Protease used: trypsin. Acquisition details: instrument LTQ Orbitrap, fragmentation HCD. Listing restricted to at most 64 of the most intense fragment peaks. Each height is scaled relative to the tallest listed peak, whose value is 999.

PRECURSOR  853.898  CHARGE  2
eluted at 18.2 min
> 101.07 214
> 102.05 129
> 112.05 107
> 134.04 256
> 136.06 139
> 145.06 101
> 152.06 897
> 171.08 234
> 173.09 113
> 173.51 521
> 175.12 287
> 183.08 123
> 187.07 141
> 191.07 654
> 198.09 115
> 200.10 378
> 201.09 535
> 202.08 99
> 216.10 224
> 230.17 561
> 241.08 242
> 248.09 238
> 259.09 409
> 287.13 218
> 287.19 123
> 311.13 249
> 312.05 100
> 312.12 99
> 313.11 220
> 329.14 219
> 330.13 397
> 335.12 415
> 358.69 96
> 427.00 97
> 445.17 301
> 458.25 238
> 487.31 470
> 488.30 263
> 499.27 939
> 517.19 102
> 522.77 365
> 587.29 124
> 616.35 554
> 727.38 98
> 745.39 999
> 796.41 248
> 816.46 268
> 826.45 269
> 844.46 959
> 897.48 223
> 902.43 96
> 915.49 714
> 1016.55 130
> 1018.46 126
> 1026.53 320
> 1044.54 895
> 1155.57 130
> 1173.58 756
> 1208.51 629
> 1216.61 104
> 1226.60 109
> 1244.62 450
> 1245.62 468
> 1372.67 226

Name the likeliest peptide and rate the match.
EK(+229.16)EEVAEEAQSGGD
Confidence: 99%
Not ruled out: none found

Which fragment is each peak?
134.04: y1 +D
191.07: y2 +G
248.09: y3 +G
335.12: y4 +S
487.31: b2 +EK(+229.16)
616.35: b3 +E
745.39: b4 +E
844.46: b5 +V
915.49: b6 +A
1044.54: b7 +E
522.77: b7²⁺
1173.58: b8 +E
587.29: b8²⁺
1244.62: b9 +A
1372.67: b10 +Q
445.17: y5-H2O
517.19: y6-NH3
727.38: b4-H2O
826.45: b5-H2O
897.48: b6-H2O
1026.53: b7-H2O
1155.57: b8-H2O
1226.60: b9-H2O
102.05: a1
1016.55: a7
1216.61: a9
145.06: int SG
173.09: int AE-CO
183.08: int AE-H2O
198.09: int QS-H2O
200.10: int AQ
201.09: int AE
202.08: int SGG
216.10: int QS
241.08: int EE-H2O
259.09: int EE
287.13: int AQS
311.13: int EAQ-H2O
312.12: int AEE-H2O
329.14: int EAQ
330.13: int AEE
101.07: Imm-Q
230.17: whole tag
1245.62: b9 M+1

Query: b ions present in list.
b2, b3, b4, b5, b6, b7, b8, b9 and b10.